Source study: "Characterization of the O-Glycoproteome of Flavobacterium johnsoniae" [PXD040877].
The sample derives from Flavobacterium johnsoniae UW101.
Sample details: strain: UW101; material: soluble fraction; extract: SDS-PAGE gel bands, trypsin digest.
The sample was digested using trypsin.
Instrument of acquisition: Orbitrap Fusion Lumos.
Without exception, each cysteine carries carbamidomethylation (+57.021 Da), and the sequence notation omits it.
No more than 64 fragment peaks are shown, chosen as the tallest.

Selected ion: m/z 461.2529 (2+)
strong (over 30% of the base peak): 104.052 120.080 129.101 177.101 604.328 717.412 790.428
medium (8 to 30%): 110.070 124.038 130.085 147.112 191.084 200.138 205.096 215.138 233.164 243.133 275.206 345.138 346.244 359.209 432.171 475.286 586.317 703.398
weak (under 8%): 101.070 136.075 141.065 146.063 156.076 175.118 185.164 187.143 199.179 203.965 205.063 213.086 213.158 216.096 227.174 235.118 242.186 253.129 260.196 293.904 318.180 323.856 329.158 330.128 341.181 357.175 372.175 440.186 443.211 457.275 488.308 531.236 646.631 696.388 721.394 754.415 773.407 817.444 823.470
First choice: GFLEEAKK
Probability correct: 99%
Could also be: none found
Modified residues: none; Molecular formula: C42H68N10O13; Calculated monoisotopic mass: 920.4967 Da; Precursor mass error: -5.9 ppm; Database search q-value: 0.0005; Source protein: D-lactate dehydrogenase (Cytochrome) (Fjoh_2129, A5FI06); Protein positions: 777-784; Protein's organism: Flavobacterium johnsoniae; Precursor neutral mass: 920.491 Da; Residues the ladder does not order: G1-F2
Fragment annotation: 120.080 (immonium F), 129.101 (y1-H2O), 130.085 (y1-NH3), 147.112 (y1), 177.101 (a2), 200.138 (AK internal), 205.096 (b2), 215.138 (LE-CO internal), 243.133 (LE internal), 275.206 (y2), 318.180 (b3), 330.128 (EEA internal), 346.244 (y3), 359.209 (y6^2+), 372.175 (LEE internal), 443.211 (LEEA internal), 457.275 (y4-H2O), 475.286 (y4), 586.317 (y5-H2O), 604.328 (y5), 717.412 (y6)